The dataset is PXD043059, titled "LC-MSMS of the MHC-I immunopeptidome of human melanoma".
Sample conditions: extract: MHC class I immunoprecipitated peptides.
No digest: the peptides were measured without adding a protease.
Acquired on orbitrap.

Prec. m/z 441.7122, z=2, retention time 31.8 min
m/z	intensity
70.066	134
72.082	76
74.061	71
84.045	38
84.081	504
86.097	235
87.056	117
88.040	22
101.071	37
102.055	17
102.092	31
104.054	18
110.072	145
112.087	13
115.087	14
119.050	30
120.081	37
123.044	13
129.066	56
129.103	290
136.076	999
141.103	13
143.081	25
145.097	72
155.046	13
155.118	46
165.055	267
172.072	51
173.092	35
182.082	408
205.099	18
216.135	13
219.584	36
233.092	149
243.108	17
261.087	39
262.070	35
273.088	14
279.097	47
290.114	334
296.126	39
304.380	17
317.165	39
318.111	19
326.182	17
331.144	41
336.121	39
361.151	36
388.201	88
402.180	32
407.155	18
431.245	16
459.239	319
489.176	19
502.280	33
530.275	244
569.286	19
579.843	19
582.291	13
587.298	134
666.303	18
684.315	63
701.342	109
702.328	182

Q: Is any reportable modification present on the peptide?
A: No reportable modification.

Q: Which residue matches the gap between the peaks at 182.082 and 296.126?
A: Spacing 114.044 -> asparagine (N), residue mass 114.043.

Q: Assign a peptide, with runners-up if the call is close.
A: KGMAAAGNY (0.99)

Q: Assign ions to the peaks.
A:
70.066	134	?
72.082	76	?
74.061	71	?
84.045	38	?
84.081	504	immonium K-NH3
86.097	235	?
87.056	117	immonium N
88.040	22	?
101.071	37	AG-CO internal
102.055	17	?
102.092	31	?
104.054	18	immonium M
110.072	145	?
112.087	13	?
115.087	14	AA-CO internal
119.050	30	?
120.081	37	?
123.044	13	?
129.066	56	AG internal
129.103	290	?
136.076	999	immonium Y
141.103	13	?
143.081	25	AA internal
145.097	72	?
155.046	13	?
155.118	46	?
165.055	267	?
172.072	51	GN internal
173.092	35	?
182.082	408	y1
205.099	18	?
216.135	13	?
219.584	36	?
233.092	149	?
243.108	17	AGN internal
261.087	39	?
262.070	35	?
273.088	14	?
279.097	47	y2-NH3
290.114	334	?
296.126	39	y2
304.380	17	?
317.165	39	b3
318.111	19	?
326.182	17	?
331.144	41	GMAA internal
336.121	39	y3-NH3
361.151	36	?
388.201	88	b4
402.180	32	?
407.155	18	y4-NH3
431.245	16	a5
459.239	319	b5
489.176	19	?
502.280	33	a6
530.275	244	b6
569.286	19	b7-H2O
579.843	19	?
582.291	13	?
587.298	134	b7
666.303	18	?
684.315	63	b8-NH3
701.342	109	b8
702.328	182	?

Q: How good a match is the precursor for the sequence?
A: Calculated m/z: 441.7105; error: +3.7 ppm.